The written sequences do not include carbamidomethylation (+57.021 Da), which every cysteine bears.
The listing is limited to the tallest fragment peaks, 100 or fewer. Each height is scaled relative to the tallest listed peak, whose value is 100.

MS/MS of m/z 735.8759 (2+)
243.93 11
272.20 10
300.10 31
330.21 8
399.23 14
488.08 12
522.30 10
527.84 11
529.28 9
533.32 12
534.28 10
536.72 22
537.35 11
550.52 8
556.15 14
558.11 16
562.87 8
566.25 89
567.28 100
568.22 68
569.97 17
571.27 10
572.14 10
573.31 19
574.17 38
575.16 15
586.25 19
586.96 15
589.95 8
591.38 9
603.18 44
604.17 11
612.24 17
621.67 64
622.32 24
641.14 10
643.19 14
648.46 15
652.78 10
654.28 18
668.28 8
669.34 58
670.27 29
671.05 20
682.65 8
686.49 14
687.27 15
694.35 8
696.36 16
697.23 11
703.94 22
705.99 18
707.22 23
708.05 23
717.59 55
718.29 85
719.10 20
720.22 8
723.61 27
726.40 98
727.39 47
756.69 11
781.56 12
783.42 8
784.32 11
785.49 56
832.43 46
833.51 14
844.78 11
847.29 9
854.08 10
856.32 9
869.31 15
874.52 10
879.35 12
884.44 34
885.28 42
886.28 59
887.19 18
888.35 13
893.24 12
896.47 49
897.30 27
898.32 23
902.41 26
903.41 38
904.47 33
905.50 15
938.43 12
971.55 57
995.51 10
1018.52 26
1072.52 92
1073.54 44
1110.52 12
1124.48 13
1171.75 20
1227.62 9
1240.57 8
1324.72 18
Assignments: 533.32 = y5 | 648.46 = y6 | 785.49 = y7 | 884.44 = y8 | 971.55 = y9 | 1072.52 = y10 | 536.72 = y10^2 | 1171.75 = y11 | 300.10 = b3 | 399.23 = b4 | 686.49 = b7 | 938.43 = b9 | 995.51 = b10 | 1124.48 = b11 | 1324.72 = b13 | 330.21 = y3-NH3 | 668.28 = b7-H2O | 272.20 = a3 | 1073.54 = y10 isotope
Proposed peptide: DLAVTSVHDGESLK 0.99
Modifications: none
Bond coverage: 10 of 13
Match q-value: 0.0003
From protein: Puromycin-sensitive aminopeptidase (KP509_03G019600, A0A8T2UXW5)
Protein positions: 613-626
Organism: Ceratopteris richardii
Stretches of unproven order: D1-A3, S12-L13

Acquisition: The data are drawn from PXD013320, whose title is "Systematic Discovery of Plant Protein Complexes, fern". This sample is of Ceratopteris richardii origin. Enzymatic digestion was performed using trypsin. The mass spectrometer was Orbitrap Fusion. Fragments were measured at unit resolution, so match them within 0.5 m/z.